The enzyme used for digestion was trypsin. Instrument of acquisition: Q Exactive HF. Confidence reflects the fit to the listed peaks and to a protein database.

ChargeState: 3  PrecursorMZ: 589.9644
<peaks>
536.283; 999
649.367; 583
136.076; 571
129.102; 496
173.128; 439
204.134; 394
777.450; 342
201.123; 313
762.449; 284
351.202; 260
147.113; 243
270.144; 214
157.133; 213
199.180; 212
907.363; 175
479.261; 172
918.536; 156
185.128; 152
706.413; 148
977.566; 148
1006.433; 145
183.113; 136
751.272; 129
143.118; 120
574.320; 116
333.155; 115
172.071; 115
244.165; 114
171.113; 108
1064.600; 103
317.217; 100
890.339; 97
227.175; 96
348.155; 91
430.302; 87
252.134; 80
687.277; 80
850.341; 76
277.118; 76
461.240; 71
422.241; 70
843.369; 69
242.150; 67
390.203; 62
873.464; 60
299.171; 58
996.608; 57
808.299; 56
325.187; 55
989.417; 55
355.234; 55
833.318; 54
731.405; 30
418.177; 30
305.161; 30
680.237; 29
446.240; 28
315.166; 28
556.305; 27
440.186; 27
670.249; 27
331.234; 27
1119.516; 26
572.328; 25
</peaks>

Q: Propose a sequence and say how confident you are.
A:
- GNVM(+15.99)DM(+15.99)AVGVIIGGAFGK (0.99)

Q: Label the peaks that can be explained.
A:
ion	m/z
y1	147.113
y2	204.134
y3	351.202
y4	422.241
y5	479.261
y6	536.283
y7	649.367
y7 2+	325.187
y8	762.449
y10	918.536
b2	172.071
b4	418.177
b6	680.237
b7	751.272
b8	850.341
b9	907.363
b10	1006.433
b11	1119.516
y1-H2O	129.102
b7-CH4SO	687.277
b8-NH3	833.318
b9-CH4SO	843.369
b9-NH3	890.339
int AV-CO	143.118
int AV	171.113
int II-CO	199.180
int II	227.175
int IGGA	299.171
int GGAF	333.155

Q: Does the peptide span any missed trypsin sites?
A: Zero missed sites.

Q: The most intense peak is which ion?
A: mz=536.283; ion=y6; description=the last 6 residues (GGAFGK), charge 1+

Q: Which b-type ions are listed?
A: b2, b4, b6, b7, b8, b9, b10 and b11.

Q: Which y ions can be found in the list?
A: y1, y2, y3, y4, y5, y6, y7, y8 and y10.